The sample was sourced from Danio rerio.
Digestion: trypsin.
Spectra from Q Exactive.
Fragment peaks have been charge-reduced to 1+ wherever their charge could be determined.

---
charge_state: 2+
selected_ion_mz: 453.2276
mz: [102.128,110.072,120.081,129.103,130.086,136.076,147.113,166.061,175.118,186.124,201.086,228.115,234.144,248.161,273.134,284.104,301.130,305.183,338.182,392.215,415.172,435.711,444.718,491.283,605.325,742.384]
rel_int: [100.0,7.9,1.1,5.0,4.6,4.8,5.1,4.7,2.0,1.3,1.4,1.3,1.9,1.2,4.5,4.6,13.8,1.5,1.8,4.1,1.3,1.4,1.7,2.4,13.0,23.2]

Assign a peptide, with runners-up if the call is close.
YHNVSGTK
Confidence: almost certain, 99%
Could also be: nothing close

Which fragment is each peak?
147.113 y1
248.161 y2
305.183 y3
392.215 y4
491.283 y5
605.325 y6
742.384 y7
301.130 b2
415.172 b3
129.103 y1-H2O
130.086 y1-NH3
273.134 a2
444.718 precursor-NH3²⁺
110.072 imm(H)
136.076 imm(Y)

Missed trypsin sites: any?
There are none.

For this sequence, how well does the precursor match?
The error is +0.4 ppm relative to the theoretical m/z of 453.2274.

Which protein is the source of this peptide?
Heterogeneous nuclear ribonucleoprotein A/B (hnrnpaba, Q6NYU8), residues 215 to 222.

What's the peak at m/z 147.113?
The identity of the m/z 147.113 peak is y1: the last residue (K), charge 1+.